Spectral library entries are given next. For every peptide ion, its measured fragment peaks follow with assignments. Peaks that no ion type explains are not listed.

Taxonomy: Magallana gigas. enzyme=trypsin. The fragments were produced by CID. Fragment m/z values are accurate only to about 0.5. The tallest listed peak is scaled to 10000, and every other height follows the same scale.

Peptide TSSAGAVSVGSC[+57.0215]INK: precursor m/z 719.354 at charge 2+
mass_to_charge:475.24; h:815; assignment:b6,
mass_to_charge:534.25; h:1171; assignment:y4,
mass_to_charge:556.25; h:2045; assignment:b7-18,
mass_to_charge:574.32; h:2412; assignment:b7,
mass_to_charge:621.25; h:2515; assignment:y5,
mass_to_charge:622.30; h:883; assignment:y5 iso1,
mass_to_charge:625.43; h:2954; assignment:y13(2+),
mass_to_charge:643.34; h:2023; assignment:b8-18,
mass_to_charge:661.42; h:1477; assignment:b8,
mass_to_charge:678.34; h:7783; assignment:y6,
mass_to_charge:679.35; h:2510; assignment:y6 iso1,
mass_to_charge:710.12; h:5405; assignment:prec-18(2+),
mass_to_charge:742.38; h:1809; assignment:b9-18,
mass_to_charge:760.45; h:1004; assignment:b9,
mass_to_charge:777.37; h:2952; assignment:y7,
mass_to_charge:799.32; h:940; assignment:b10-18,
mass_to_charge:864.43; h:10000; assignment:y8,
mass_to_charge:865.42; h:3149; assignment:y8 iso1,
mass_to_charge:963.48; h:4497; assignment:y9,
mass_to_charge:964.47; h:1818; assignment:y9 iso1,
mass_to_charge:1091.55; h:2239; assignment:y11,
mass_to_charge:1092.61; h:747; assignment:y11 iso1,
mass_to_charge:1177.55; h:898; assignment:b13,
mass_to_charge:1291.64; h:898; assignment:b14,
mass_to_charge:1292.52; h:744; assignment:b14 iso1
Conf.: confident

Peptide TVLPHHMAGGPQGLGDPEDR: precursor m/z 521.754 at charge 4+
mass_to_charge:258.68; h:1134; assignment:y4(2+),
mass_to_charge:428.83; h:2054; assignment:b13(3+),
mass_to_charge:466.48; h:2406; assignment:b14(3+),
mass_to_charge:485.43; h:2568; assignment:b15(3+),
mass_to_charge:501.62; h:854; assignment:b10(2+),
mass_to_charge:516.24; h:1697; assignment:y4,
mass_to_charge:631.34; h:947; assignment:y5,
mass_to_charge:642.54; h:10000; assignment:b13(2+),
mass_to_charge:688.33; h:3489; assignment:y6,
mass_to_charge:689.30; h:1302; assignment:y6 iso1,
mass_to_charge:699.10; h:994; assignment:b14(2+),
mass_to_charge:785.08; h:1075; assignment:b16(2+)
Conf.: confident